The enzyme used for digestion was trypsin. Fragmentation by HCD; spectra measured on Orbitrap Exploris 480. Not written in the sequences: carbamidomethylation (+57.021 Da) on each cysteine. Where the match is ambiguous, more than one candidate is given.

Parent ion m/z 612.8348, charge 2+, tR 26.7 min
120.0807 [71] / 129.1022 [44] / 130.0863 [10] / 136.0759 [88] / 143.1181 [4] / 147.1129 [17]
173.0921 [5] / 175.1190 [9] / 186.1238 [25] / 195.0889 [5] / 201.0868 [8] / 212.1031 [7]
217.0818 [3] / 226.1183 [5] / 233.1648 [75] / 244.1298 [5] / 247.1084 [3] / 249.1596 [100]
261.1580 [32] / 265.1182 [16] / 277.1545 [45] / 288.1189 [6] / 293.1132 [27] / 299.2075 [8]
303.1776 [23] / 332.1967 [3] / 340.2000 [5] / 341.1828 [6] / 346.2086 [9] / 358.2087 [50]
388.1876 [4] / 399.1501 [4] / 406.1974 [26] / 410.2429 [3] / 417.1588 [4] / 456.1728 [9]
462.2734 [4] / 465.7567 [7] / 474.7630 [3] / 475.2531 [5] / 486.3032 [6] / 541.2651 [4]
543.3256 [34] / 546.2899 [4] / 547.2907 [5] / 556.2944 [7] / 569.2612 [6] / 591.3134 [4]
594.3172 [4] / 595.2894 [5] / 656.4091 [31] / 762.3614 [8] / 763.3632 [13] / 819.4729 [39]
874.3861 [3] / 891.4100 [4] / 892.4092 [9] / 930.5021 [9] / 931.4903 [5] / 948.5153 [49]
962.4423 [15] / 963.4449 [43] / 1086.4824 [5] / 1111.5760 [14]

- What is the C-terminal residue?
  Lysine, written K.

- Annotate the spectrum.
  129.10 (y1-H2O) | 130.09 (y1-NH3) | 136.08 (imm. Y) | 147.11 (y1) | 186.12 (int GK) | 212.10 (int PN) | 244.13 (y2-NH3) | 249.16 (a2) | 261.16 (y2) | 265.12 (int YE-CO) | 277.15 (b2) | 293.11 (int YE) | 299.21 (int LGK) | 340.20 (y3-H2O) | 341.18 (y3-NH3) | 358.21 (y3) | 388.19 (b3-H2O) | 406.20 (b3) | 410.24 (y7++) | 462.27 (int YLGK) | 465.76 (y8-H2O++) | 474.76 (y8++) | 486.30 (y4) | 541.27 (a4) | 543.33 (y5) | 547.29 (y9-H2O++) | 556.29 (y9++) | 569.26 (b4) | 656.41 (y6) | 819.47 (y7) | 930.50 (y8-H2O) | 931.49 (y8-NH3) | 948.52 (y8) | 1111.58 (y9)

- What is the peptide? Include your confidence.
  #1 LYEYLGKPNK, 99%